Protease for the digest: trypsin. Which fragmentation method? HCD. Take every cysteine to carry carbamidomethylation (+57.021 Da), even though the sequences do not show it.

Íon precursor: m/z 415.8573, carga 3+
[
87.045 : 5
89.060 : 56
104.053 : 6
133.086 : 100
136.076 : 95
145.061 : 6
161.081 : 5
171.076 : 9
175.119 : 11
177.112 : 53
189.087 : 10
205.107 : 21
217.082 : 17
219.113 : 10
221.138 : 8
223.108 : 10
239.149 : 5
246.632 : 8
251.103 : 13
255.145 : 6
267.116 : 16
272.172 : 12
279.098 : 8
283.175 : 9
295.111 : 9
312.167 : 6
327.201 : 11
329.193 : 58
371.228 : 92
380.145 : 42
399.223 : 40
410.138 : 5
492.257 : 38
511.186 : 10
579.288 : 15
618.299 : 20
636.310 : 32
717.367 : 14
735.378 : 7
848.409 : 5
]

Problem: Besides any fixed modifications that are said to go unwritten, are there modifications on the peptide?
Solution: None to report.

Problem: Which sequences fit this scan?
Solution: TDYMVGSYGPR [firm]

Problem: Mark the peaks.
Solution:
m/z 136.08: immonium Y
m/z 329.19: y3
m/z 380.15: b3
m/z 492.26: y4
m/z 636.31: y6
m/z 618.30: y6-H2O
m/z 217.08: b2
m/z 267.12: internal-YM-CO
m/z 579.29: y5
m/z 717.37: y7-H2O
m/z 251.10: internal-SY
m/z 272.17: y2
m/z 175.12: y1
m/z 511.19: b4
m/z 189.09: a2
m/z 223.11: internal-SY-CO
m/z 295.11: internal-YM
m/z 246.63: y4²⁺
m/z 279.10: internal-DY
m/z 735.38: y7
m/z 312.17: y3-NH3
m/z 145.06: internal-GS
m/z 104.05: immonium M
m/z 255.15: y2-NH3
m/z 410.14: internal-DYM
m/z 848.41: y8-H2O

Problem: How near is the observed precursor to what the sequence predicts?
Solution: With a calculated m/z of 415.8571, the error comes to +0.4 ppm.